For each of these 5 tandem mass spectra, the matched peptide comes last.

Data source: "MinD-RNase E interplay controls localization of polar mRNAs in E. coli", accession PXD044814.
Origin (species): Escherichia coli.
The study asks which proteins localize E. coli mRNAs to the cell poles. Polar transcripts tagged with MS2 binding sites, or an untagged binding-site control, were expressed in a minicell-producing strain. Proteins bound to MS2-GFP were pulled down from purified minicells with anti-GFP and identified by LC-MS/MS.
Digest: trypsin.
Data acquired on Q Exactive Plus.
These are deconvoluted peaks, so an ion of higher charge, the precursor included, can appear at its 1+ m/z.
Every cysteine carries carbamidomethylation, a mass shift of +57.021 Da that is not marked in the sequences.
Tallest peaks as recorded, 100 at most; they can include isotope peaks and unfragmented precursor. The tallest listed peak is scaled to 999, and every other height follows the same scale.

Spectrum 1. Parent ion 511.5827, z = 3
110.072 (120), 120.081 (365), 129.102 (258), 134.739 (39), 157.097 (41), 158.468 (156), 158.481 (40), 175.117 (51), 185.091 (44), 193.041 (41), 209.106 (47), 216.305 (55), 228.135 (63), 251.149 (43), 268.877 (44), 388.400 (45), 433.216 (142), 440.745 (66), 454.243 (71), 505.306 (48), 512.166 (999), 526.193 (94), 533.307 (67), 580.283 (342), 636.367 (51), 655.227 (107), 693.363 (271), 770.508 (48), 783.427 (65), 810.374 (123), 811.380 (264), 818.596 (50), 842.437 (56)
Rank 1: GVAADPDDVLFSGNR
Certainty: 0.99
PTMs: none; Molecular formula: C65H101N19O24; Precursor error: -0.3 ppm; Bonds covered: 6 of 14; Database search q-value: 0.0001; Source protein: DNA translocase FtsK (ftsK, Q8X5H9); Position in protein: 284-298; Residues whose order the peaks leave open: G1-V2, A4-V9, S12-N14
Fragment ions: Imm-F 120.081, a2 129.102, b2 157.097, y1 175.117, b3 228.135, y4 433.216, y5 580.283, y6 693.363

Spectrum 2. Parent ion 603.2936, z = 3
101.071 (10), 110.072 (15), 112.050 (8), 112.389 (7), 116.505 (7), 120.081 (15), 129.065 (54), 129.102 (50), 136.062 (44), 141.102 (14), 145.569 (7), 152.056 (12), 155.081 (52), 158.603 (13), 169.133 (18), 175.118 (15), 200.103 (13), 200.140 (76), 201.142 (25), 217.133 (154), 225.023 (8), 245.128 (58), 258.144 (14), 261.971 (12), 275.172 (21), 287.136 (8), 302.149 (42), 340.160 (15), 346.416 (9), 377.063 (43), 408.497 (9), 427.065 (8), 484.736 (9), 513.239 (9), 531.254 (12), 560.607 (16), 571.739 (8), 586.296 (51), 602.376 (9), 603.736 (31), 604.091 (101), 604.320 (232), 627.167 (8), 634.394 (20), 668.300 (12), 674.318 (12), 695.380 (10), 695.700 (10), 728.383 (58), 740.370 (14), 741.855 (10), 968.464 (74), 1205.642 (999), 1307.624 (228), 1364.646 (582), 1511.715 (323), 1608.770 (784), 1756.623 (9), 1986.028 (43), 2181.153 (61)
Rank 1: AGAPFGPGANPMHGRDQK
Certainty: 0.90
PTMs: none; Molecular formula: C77H118N26O23S; Precursor error: +0.3 ppm; Bonds covered: 7 of 17; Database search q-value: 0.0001; Source protein: Formate acetyltransferase 1 (pflB, P09373); Position in protein: 626-643; Residues whose order the peaks leave open: A1-G2, P7-N10, P11-D16, Q17-K18
Fragment ions: a2 101.071, Imm-H 110.072, Imm-F 120.081, b2 129.065, y1-H2O 129.102, int. GP 155.081, b3 200.103, int. PF-CO 217.133, int. PF 245.128, y2-NH3 258.144, y2 275.172, int. PFG 302.149, int. PGAN 340.160, y8²⁺ 484.736, y16³⁺ 560.607, y5-NH3 586.296, y13-NH3²⁺ 674.318, y8 968.464, y12 1307.624, y13 1364.646, y14 1511.715, y15 1608.770

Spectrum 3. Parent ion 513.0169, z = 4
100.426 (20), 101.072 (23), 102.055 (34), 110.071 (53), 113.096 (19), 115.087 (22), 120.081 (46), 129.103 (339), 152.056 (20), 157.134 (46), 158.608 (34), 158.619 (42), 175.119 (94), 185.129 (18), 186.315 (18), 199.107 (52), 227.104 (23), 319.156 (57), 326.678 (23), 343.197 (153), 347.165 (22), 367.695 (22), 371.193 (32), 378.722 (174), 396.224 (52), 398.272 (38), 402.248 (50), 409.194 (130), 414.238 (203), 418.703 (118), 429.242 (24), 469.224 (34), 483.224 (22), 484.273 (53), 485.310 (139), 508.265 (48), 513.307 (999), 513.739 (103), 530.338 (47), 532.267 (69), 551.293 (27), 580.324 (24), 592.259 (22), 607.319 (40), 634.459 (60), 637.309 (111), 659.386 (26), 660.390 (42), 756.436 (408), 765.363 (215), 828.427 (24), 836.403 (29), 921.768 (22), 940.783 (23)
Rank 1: DRHVEQALNETPEKLNR
Certainty: 0.99
PTMs: none; Molecular formula: C85H141N29O30; Precursor error: -0.7 ppm; Bonds covered: 12 of 16; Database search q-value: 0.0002; Source protein: Glucans biosynthesis glucosyltransferase H (mdoH, P62518); Position in protein: 779-795; Residues whose order the peaks leave open: D1-H3, L8-N9, L15-N16
Fragment ions: Imm-Q 101.072, Imm-E 102.055, Imm-H 110.071, int. AL-CO 157.134, y1 175.119, int. AL 185.129, int. TP 199.107, int. PE 227.104, b5²⁺ 319.156, y6²⁺ 378.722, y3 402.248, b3 409.194, b7²⁺ 418.703, y7²⁺ 429.242, b4 508.265, y4 530.338, b9²⁺ 532.267, b5 637.309, y5 659.386, y6 756.436, b6 765.363, b7 836.403

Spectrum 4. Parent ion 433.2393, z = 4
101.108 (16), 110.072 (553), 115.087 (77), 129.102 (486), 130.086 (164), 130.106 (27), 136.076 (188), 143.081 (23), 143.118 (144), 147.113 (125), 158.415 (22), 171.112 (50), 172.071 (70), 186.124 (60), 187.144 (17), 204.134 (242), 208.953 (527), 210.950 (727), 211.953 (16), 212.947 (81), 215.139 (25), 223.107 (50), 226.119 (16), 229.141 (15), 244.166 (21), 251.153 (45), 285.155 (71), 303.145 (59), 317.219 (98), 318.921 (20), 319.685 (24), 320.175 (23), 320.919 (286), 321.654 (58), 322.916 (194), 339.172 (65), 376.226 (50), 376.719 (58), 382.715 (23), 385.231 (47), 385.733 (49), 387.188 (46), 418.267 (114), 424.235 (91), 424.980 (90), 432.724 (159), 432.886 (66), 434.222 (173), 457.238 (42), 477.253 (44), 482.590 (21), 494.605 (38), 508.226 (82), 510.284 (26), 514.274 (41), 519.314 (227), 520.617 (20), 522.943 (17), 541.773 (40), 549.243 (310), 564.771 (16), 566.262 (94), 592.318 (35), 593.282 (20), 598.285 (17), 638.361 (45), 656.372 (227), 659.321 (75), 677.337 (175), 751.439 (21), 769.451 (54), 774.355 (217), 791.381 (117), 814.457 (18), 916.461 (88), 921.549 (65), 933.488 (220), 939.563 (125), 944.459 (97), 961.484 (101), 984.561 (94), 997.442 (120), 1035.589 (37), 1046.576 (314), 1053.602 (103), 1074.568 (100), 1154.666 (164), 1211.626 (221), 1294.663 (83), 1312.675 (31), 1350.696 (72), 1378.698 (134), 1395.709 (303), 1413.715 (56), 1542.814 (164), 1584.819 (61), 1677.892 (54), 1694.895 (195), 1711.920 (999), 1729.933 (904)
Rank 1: YRNDKNGIIHTTIGK
Certainty: 0.99
PTMs: none; Molecular formula: C75H124N24O23; Precursor error: +0.6 ppm; Bonds covered: 11 of 14; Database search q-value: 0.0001; Source protein: Large ribosomal subunit protein uL1 (rplA, P0A7L2); Position in protein: 163-177; Residues whose order the peaks leave open: Y1-R2, N3-D4, G7-I8
Fragment ions: Imm-K 101.108, Imm-H 110.072, y1-H2O 129.102, y1-NH3 130.086, y1-H2O iso1 130.106, Imm-Y 136.076, y1 147.113, y2-H2O 186.124, y2 204.134, y5-H2O²⁺ 251.153, int. NGI 285.155, b2-NH3 303.145, y3 317.219, y6-H2O²⁺ 319.685, b2 320.175, b5²⁺ 339.172, y7-H2O²⁺ 376.226, y7-NH3²⁺ 376.719, y7²⁺ 385.231, b6-H2O²⁺ 387.188, y4 418.267, int. RNDK 514.274, y5 519.314, b4 549.243, y6-H2O 638.361, y6 656.372, b5-H2O 659.321, b5 677.337, y7-H2O 751.439, y7 769.451, b6-NH3 774.355, b6 791.381, y9-H2O 921.549, a8 933.488, y9 939.563, b8-NH3 944.459, b8 961.484, y10-H2O 1035.589, a9 1046.576, y10 1053.602, b9 1074.568, b10 1211.626, b11-H2O 1294.663, b11 1312.675, b12-H2O 1395.709, b12 1413.715, parent 1729.933

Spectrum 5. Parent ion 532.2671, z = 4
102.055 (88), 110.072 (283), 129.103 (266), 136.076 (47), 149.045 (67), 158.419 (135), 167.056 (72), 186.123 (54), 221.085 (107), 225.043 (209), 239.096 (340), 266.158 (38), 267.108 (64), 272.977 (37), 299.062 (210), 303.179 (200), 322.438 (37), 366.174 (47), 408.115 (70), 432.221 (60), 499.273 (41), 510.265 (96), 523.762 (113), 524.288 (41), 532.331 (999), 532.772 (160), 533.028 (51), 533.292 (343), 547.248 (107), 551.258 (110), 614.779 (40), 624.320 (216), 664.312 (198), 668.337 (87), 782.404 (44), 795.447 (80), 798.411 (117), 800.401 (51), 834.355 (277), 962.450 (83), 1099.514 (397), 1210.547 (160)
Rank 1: ENGKVTGIVEHKDATDEQR
Certainty: 0.90
PTMs: none; Molecular formula: C87H144N28O34; Precursor error: -0.3 ppm; Bonds covered: 8 of 18; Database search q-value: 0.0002; Source protein: Bifunctional protein GlmU (glmU, P0ACC8); Position in protein: 145-163; Residues whose order the peaks leave open: E1-I8, D13-T15, Q18-R19
Fragment ions: a1 102.055, Imm-H 110.072, int. GK 186.123, int. EH 267.108, y2 303.179, int. VEH 366.174, y3 432.221, b5-H2O 510.265, y4 547.248, y10²⁺ 614.779, y11²⁺ 664.312, b7-H2O 668.337, b8-NH3 782.404, y7 834.355, y8 962.450, y9 1099.514, y10-H2O 1210.547